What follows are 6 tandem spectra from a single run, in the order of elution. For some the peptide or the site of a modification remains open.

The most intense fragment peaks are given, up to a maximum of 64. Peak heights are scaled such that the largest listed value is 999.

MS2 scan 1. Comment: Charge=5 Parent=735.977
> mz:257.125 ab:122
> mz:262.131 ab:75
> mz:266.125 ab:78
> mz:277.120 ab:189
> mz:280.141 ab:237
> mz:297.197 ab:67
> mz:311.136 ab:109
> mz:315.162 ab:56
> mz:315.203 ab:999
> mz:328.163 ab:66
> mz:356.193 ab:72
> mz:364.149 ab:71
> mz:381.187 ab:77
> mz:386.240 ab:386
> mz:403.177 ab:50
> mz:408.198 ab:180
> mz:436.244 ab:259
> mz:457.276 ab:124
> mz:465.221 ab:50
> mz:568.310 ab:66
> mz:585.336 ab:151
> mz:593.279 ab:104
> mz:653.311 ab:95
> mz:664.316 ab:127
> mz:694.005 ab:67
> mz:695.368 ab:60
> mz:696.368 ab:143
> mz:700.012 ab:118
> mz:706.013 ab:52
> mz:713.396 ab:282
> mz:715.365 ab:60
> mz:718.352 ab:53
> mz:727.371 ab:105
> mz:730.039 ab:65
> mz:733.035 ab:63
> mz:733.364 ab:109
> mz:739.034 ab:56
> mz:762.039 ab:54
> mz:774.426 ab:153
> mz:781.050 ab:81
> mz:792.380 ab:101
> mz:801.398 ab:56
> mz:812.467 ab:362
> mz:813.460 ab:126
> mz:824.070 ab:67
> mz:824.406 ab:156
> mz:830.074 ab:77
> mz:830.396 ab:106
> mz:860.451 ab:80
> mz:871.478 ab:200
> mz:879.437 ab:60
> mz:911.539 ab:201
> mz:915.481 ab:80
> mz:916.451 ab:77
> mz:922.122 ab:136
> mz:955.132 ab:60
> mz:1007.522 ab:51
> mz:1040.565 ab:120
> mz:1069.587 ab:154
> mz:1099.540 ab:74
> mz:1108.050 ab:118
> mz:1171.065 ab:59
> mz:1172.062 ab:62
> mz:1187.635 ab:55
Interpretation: AAHQGGAAQGGGGERPKPAATGSTVWSFEVVQQAAPKA via the M+1 peak
Assignment confidence: 90%
Backbone bonds with an ion: 18 of 37
Interpreted peaks: 257.125 = internal-QQ | 262.131 = b3-H2O | 266.125 = internal-HQ | 277.120 = internal-FE | 280.141 = b3 | 315.203 = y3 | 328.163 = internal-QQA | 356.193 = internal-VQQ | 364.149 = internal-SFE | 386.240 = y4 | 408.198 = b4 | 457.276 = y5 | 465.221 = b5 | 568.310 = y6-NH3 | 585.336 = y6 | 593.279 = b7 | 653.311 = b15 2+ | 664.316 = b8 | 696.368 = y7-NH3 | 706.013 = b24 3+ | 713.396 = y7 | 739.034 = b25 3+ | 792.380 = b9 | 812.467 = y8 | 830.074 = b27 3+ | 911.539 = y9 | 922.122 = b29 3+ | 955.132 = b30 3+ | 1040.565 = y10 | 1099.540 = b25-NH3 2+ | 1108.050 = b25 2+ | 1187.635 = y11

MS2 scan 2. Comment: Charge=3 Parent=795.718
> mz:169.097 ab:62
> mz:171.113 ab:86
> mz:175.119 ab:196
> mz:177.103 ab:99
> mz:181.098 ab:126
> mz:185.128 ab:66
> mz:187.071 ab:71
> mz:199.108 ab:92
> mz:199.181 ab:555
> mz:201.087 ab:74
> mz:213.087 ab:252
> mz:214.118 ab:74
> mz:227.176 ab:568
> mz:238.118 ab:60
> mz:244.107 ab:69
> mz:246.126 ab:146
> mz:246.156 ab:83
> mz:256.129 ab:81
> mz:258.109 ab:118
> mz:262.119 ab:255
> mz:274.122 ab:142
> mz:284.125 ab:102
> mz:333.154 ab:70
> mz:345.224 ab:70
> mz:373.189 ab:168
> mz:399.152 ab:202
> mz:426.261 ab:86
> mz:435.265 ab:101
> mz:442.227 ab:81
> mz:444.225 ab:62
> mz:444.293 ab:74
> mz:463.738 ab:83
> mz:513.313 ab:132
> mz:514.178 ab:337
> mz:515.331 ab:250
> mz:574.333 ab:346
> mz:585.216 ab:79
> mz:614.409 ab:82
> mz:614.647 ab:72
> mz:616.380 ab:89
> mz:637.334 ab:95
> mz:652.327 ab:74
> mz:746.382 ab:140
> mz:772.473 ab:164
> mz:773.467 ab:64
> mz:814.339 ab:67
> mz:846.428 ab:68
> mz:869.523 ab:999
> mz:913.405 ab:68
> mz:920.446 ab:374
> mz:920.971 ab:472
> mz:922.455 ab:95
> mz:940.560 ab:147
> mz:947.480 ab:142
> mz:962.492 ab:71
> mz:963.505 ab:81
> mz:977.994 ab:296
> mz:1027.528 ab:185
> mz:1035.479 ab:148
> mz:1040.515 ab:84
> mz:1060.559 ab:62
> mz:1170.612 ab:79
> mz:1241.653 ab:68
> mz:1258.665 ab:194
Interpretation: C(cam)LVAEDGSVPDADDAPGTVAVVAR via the M+1 peak
Assignment confidence: 99%
Backbone bonds with an ion: 13 of 23
Interpreted peaks: 175.119 = y1 | 238.118 = internal-PGT-H2O | 246.126 = a2 | 246.156 = y2 | 256.129 = internal-PGT | 274.122 = b2 | 284.125 = internal-PDA | 345.224 = y3 | 373.189 = b3 | 399.152 = internal-PDAD | 426.261 = y9-H2O 2+ | 435.265 = y9 2+ | 444.225 = b4 | 444.293 = y4 | 514.178 = internal-PDADD | 515.331 = y5 | 585.216 = internal-PDADDA | 772.473 = y8 | 814.339 = b8-H2O | 869.523 = y9 | 913.405 = b9-H2O | 940.560 = y10 | 1170.612 = y12 | 1241.653 = y13

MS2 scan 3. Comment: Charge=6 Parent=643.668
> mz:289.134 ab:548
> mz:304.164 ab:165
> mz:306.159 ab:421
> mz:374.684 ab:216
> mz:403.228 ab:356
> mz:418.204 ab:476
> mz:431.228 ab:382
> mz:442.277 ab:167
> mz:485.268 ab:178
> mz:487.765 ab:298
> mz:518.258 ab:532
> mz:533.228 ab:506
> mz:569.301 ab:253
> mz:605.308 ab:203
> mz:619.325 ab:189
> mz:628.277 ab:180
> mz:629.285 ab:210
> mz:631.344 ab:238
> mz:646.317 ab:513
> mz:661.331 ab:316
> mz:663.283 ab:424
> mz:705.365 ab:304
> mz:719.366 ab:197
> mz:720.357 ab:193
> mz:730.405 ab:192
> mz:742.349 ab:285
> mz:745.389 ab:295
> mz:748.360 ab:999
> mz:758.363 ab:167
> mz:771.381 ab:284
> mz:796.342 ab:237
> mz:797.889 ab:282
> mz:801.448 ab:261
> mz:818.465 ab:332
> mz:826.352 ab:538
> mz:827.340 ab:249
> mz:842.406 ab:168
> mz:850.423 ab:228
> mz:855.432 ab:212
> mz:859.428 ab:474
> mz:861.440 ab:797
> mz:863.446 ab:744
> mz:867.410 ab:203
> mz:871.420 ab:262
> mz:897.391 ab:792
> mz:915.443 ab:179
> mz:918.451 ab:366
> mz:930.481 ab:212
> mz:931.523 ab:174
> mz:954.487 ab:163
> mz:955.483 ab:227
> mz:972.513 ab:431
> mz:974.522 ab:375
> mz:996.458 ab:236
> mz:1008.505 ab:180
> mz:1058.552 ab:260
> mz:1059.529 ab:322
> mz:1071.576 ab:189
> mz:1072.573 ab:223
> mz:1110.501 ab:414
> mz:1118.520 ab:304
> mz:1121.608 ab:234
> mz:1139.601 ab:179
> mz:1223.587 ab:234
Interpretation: EDVERGQVIIKPGSVTPHTEFEAQAYILSKDEGGR via the M+1 peak
Assignment confidence: 90%
Backbone bonds with an ion: 10 of 34
Interpreted peaks: 374.684 = y7 2+ | 418.204 = y4 | 431.228 = y8 2+ | 487.765 = y9 2+ | 533.228 = y5 | 569.301 = y10 2+ | 629.285 = b5 | 661.331 = y6 | 748.360 = y7 | 842.406 = y15 2+ | 861.440 = y8 | 974.522 = y9 | 1008.505 = b9-H2O | 1121.608 = b10-H2O | 1139.601 = b10

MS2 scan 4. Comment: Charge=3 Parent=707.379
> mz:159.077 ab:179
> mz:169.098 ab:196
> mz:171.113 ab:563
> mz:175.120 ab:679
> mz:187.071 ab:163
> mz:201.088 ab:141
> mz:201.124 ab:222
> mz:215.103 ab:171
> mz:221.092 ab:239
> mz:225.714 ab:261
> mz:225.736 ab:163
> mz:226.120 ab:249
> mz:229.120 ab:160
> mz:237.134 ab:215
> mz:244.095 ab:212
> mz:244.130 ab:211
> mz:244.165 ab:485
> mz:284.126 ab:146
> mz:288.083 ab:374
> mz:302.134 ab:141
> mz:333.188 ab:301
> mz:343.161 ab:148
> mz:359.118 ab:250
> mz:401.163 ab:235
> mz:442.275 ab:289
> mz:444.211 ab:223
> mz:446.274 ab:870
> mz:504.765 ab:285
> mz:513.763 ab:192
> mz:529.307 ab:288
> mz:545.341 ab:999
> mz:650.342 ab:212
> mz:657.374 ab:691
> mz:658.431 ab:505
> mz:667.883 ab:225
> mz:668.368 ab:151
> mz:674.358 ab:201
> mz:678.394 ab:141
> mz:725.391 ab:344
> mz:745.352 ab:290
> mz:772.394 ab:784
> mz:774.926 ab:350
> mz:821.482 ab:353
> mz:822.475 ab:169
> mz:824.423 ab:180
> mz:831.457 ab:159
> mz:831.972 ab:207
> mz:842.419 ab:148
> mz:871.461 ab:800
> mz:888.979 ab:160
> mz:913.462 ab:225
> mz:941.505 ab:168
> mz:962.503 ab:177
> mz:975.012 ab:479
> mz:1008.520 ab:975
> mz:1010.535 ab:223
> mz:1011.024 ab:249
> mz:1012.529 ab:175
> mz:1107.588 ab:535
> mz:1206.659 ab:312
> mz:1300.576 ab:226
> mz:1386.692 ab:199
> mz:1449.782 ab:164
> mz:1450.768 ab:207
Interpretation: VAGDDLVDKVVHVDQSPIGR via the M+1 peak
Assignment confidence: 99%
Backbone bonds with an ion: 16 of 19
Interpreted peaks: 171.113 = b2 | 175.120 = y1 | 201.124 = internal-DL-CO | 215.103 = internal-VD | 229.120 = internal-DL | 237.134 = internal-VH | 244.130 = internal-DK | 288.083 = internal-GDD | 343.161 = b4 | 359.118 = internal-AGDD | 401.163 = internal-GDDL | 442.275 = y4 | 504.765 = y9 2+ | 529.307 = y5 | 650.342 = y18 3+ | 657.374 = y6 | 667.883 = y12 2+ | 674.358 = b13 2+ | 725.391 = y13 2+ | 772.394 = y7 | 774.926 = y14 2+ | 822.475 = y15-H2O 2+ | 831.457 = y15 2+ | 871.461 = y8 | 888.979 = y16 2+ | 913.462 = b9 | 975.012 = y18 2+ | 1008.520 = y9 | 1010.535 = y19 2+ | 1012.529 = b10 | 1107.588 = y10 | 1206.659 = y11 | 1449.782 = y13

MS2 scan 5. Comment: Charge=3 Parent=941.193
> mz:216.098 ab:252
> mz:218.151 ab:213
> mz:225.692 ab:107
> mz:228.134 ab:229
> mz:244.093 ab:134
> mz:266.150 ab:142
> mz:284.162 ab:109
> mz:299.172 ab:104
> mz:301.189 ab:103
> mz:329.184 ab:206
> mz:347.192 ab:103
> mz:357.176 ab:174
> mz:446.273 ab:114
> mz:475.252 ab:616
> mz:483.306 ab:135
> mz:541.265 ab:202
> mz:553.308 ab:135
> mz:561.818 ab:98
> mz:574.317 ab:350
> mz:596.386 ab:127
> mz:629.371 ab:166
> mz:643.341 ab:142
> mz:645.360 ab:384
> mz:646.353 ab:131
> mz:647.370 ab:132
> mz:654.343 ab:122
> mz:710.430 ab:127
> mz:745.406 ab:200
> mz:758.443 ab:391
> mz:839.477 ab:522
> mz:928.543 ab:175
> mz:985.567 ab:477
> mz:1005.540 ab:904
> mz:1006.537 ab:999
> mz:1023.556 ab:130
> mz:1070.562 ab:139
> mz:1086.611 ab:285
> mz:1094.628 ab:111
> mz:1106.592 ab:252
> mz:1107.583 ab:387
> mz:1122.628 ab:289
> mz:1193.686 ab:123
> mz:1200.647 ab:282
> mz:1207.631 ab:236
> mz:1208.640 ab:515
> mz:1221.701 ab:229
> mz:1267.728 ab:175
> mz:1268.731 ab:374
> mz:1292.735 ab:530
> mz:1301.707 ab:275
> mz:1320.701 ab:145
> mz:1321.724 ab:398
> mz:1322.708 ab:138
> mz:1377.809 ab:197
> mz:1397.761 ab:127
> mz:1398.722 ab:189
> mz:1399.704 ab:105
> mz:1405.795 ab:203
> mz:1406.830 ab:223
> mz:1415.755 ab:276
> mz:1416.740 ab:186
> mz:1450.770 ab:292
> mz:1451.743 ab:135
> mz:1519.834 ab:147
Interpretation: GRGIVLNEPSVVAINTNTGGILAVGAEAK via the M+1 peak
Assignment confidence: 95%
Backbone bonds with an ion: 20 of 28
Interpreted peaks: 216.098 = internal-NT | 218.151 = y2 | 228.134 = internal-LN | 244.093 = internal-NE | 266.150 = internal-PSV-H2O | 284.162 = internal-PSV | 299.172 = internal-AIN | 329.184 = y3-H2O | 347.192 = y3 | 357.176 = internal-LNE | 475.252 = y5 | 483.306 = b5 | 553.308 = b11-NH3 2+ | 561.818 = b11 2+ | 574.317 = y6 | 596.386 = b6 | 645.360 = y7 | 710.430 = b7 | 758.443 = y8 | 839.477 = b8 | 928.543 = y10 | 985.567 = y11 | 1005.540 = b10-H2O | 1006.537 = b10-NH3 | 1023.556 = b10 | 1086.611 = y12 | 1094.628 = a11 | 1122.628 = b11 | 1200.647 = y13 | 1221.701 = b12 | 1292.735 = b13 | 1301.707 = y14 | 1397.761 = y15-H2O | 1398.722 = y15-NH3 | 1405.795 = b14 | 1415.755 = y15 | 1519.834 = b15

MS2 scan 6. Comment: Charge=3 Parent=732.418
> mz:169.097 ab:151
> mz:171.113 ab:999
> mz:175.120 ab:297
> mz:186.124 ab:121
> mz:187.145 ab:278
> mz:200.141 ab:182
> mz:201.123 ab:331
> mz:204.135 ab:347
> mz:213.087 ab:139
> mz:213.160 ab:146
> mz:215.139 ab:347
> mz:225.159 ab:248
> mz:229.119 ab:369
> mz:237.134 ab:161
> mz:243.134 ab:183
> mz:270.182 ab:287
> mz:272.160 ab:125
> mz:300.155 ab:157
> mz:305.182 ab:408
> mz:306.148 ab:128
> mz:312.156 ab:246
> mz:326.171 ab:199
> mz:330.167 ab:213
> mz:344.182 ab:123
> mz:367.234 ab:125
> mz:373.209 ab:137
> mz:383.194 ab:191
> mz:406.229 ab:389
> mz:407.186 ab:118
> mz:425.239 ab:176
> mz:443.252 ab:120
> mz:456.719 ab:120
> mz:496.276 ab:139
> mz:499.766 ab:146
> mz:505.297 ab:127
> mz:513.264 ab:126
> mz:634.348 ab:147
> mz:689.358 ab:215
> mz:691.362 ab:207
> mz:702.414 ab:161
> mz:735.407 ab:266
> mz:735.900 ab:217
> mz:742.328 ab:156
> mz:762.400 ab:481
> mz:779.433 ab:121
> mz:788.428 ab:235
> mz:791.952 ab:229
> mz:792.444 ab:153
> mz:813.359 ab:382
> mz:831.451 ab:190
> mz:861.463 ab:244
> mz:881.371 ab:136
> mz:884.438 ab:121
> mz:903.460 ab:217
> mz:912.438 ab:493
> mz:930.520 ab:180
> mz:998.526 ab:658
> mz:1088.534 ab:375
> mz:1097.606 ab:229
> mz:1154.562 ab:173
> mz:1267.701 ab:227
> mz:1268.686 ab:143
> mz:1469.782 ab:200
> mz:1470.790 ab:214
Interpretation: no peptide assigned

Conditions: Organism: Streptomyces peucetius subsp. caesius. Biomass lysed in SDS buffer, chloroform-methanol precipitation, RapiGest, DTT/iodoacetamide, trypsin digestion, StageTip C18 desalting; nanoLC (HSS T3 C18) on Q Exactive HF, positive DDA, MaxQuant LFQ. Protein digestion was performed with trypsin. The instrument in this experiment was Q Exactive HF; ions were fragmented by HCD.